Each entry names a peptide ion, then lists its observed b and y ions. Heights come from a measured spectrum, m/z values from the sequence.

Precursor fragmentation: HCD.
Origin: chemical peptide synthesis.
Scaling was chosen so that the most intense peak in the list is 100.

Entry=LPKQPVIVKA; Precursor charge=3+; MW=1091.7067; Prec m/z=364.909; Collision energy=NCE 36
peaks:
211.144  7 b2 | 218.150  100 y2 |
282.679  2 b5++ | 313.715  1 y6++ |
317.218  27 y3 | 332.213  1 b6++ |
339.239  9 b3 | 430.302  18 y4 |
467.298  28 b4 | 529.371  4 y5 |
564.350  4 b5 | 626.424  10 y6 |
663.419  6 b6
$$$$

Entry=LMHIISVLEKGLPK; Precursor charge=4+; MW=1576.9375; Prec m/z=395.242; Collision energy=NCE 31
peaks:
147.113  20 y1 | 191.599  2 b3++ |
244.166  71 y2 | 248.141  1 b4++ |
271.687  6 y5++ | 336.208  2 y6++ |
348.199  5 b6++ | 357.250  5 y3 |
382.191  100 b3 | 392.750  30 y7++ |
414.271  31 y4 | 442.284  10 y8++ |
445.278  30 y12+++ | 485.800  26 y9++ |
488.958  24 y13+++ | 495.275  29 b4 |
542.366  40 y5 | 598.884  14 y11++ |
608.359  6 b5 | 611.355  4 b11++ |
667.414  9 y12++ | 671.409  40 y6 |
695.391  7 b6 | 784.493  42 y7 |
794.459  7 b7 | 883.561  5 y8 |
907.543  1 b8 | 970.593  22 y9 |
1083.677  5 y10
$$$$

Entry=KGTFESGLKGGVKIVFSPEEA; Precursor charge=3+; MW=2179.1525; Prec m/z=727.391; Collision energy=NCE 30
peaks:
186.124  4 b2 | 219.098  11 y2 |
287.171  2 b3 | 434.240  4 b4 |
445.193  56 y4 | 503.272  4 b10++ |
532.225  9 y5 | 563.282  12 b5 |
581.317  7 b12++ | 645.364  28 b13++ |
650.314  5 b6 | 701.906  21 b14++ |
707.336  7 b7 | 751.440  32 b15++ |
820.420  26 b8 | 824.975  39 b16++ |
868.491  100 b17++ | 917.017  4 b18++ |
948.515  11 b9 | 981.538  56 b19++ |
1161.626  5 b12
$$$$

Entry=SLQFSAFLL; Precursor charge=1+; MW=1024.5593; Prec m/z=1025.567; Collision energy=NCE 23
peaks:
245.186  5 y2 | 329.182  21 b3 |
392.254  4 y3 | 476.250  18 b4 |
550.324  5 y5 | 563.282  18 b5 |
634.320  47 b6 | 697.392  14 y6 |
825.451  10 y7 | 894.472  100 b8
$$$$